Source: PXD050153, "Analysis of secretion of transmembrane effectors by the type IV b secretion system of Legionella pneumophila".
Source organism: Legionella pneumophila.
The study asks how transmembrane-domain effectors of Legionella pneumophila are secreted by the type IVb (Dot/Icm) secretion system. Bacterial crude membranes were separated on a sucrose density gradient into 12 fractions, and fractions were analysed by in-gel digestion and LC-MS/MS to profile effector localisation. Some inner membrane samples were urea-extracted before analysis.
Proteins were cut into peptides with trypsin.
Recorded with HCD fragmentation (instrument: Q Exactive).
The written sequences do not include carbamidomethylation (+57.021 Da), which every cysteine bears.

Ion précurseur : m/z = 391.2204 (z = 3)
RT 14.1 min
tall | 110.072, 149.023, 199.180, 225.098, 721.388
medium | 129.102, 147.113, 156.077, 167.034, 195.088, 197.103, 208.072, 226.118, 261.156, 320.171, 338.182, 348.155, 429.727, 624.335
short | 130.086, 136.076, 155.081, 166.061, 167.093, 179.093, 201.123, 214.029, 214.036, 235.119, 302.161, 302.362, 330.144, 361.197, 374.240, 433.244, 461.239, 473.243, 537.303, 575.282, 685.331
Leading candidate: LISHPSYINK - 0.99
PTMs: none
Calculated mass: 1170.6397 Da
Error: -0.3 ppm
Matched intensity: 53%
Bonds covered: 8 of 9
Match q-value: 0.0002
Order taken from the database: none
What each peak is:
147.113,y1
261.156,y2
374.240,y3
537.303,y4
624.335,y5
721.388,y6
361.197,y6(2+)
429.727,y7(2+)
473.243,y8(2+)
129.102,y1-H2O
130.086,y1-NH3
199.180,a2
320.171,internal ISH-H2O
330.144,internal PSY-H2O
338.182,internal ISH
348.155,internal PSY
461.239,internal PSYI
575.282,internal PSYIN
110.072,H immonium
136.076,Y immonium